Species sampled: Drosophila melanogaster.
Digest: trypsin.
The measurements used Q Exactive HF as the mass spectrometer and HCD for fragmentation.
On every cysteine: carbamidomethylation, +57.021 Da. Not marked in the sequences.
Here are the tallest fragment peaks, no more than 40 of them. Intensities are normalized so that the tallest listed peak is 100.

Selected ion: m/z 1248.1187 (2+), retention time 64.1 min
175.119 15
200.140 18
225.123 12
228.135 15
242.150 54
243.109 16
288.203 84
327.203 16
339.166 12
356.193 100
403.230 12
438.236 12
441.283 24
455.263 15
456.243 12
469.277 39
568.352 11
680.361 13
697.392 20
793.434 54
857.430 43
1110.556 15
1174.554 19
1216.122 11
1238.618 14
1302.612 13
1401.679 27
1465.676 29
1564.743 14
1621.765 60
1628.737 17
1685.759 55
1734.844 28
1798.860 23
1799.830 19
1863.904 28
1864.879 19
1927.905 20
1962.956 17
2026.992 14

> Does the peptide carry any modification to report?
Yes. Present: oxidation on M17.

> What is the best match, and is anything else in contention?
#1 IQNIVELGYYQTTDGHM(ox)IDLR 99%

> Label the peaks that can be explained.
[(175.119, "y(1)"), (200.140, "internal-NI-CO"), (225.123, "b(2)-NH3"), (228.135, "internal-NI"), (242.150, "b(2)"), (243.109, "internal-QN"), (288.203, "y(2)"), (327.203, "internal-NIV"), (339.166, "b(3)-NH3"), (356.193, "b(3)"), (403.230, "y(3)"), (441.283, "a(4)"), (455.263, "internal-QNIV"), (456.243, "internal-NIVE"), (469.277, "b(4)"), (568.352, "b(5)"), (680.361, "b(6)-NH3"), (697.392, "b(6)"), (793.434, "y(7)-CH4SO"), (857.430, "y(7)"), (1110.556, "y(10)-CH4SO"), (1174.554, "y(10)"), (1216.122, "precursor-CH4SO²⁺"), (1238.618, "y(11)-CH4SO"), (1302.612, "y(11)"), (1401.679, "y(12)-CH4SO"), (1465.676, "y(12)"), (1564.743, "y(13)-CH4SO"), (1621.765, "b(14)-NH3"), (1628.737, "y(13)"), (1685.759, "y(14)"), (1734.844, "y(15)-CH4SO"), (1798.860, "y(15)"), (1962.956, "y(17)-CH4SO")]

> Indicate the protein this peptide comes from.
Larval serum protein 1 alpha chain (Lsp1alpha, P11995), residues 430 to 450.

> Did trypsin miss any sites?
The peptide contains none.

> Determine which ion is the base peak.
m/z 356.193 is b(3): the first 3 residues (IQN), charge 1+.

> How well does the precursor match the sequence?
The calculated value is m/z 1248.1154, and the resulting error is +2.7 ppm.